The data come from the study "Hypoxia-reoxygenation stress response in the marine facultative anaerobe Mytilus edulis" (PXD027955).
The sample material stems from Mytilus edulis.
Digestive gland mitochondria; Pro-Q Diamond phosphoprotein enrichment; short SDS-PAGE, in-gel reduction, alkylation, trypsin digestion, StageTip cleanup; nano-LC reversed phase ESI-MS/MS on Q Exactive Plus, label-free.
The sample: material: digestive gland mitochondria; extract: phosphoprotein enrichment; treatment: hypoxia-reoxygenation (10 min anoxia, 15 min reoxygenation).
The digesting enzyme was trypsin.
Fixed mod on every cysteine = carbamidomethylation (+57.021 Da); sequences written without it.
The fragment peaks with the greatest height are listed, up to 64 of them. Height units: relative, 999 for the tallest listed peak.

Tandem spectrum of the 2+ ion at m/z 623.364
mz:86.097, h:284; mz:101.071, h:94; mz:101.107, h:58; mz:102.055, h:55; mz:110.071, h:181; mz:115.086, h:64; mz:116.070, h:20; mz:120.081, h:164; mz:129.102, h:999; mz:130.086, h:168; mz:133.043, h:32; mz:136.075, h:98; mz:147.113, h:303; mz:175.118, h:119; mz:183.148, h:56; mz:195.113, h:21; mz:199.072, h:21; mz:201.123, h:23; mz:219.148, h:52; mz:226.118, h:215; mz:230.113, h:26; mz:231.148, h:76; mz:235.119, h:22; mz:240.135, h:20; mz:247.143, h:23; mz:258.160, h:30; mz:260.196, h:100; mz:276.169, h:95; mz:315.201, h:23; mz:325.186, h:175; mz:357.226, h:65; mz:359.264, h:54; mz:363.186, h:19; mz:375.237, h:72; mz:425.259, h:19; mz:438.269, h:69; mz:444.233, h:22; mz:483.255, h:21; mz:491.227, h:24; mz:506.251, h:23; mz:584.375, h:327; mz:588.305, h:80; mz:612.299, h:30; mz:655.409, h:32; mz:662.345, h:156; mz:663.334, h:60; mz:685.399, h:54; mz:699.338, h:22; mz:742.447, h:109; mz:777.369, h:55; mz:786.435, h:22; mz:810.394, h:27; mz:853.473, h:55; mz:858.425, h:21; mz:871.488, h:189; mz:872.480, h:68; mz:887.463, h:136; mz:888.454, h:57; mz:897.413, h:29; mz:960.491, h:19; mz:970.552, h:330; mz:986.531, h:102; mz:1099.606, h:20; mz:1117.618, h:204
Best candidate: KFVESAPQVIK
Reliability: 99%
Monoisotopic mass: 1244.7129 Da | Matched intensity: 77% | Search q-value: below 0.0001 | Order not shown by the fragments: P7-Q8
Assignments:
129.102  y1-18
970.552  y9
584.375  y5
147.113  y1
86.097  L/I immonium
226.118  int PQ
1117.618  y10
871.488  y8
325.186  int PQV
130.086  y1-17
120.081  F immonium
662.345  b6
887.463  b8
742.447  y7
986.531  b9
260.196  y2
276.169  b2
101.071  Q immonium
375.237  b3
438.269  int PQVI
357.226  b3-18
101.107  a1
853.473  y8-18
102.055  E immonium
359.264  y3
219.148  int FV-28
655.409  y6
258.160  b2-18
247.143  int FV
444.233  b8^2+
1099.606  b10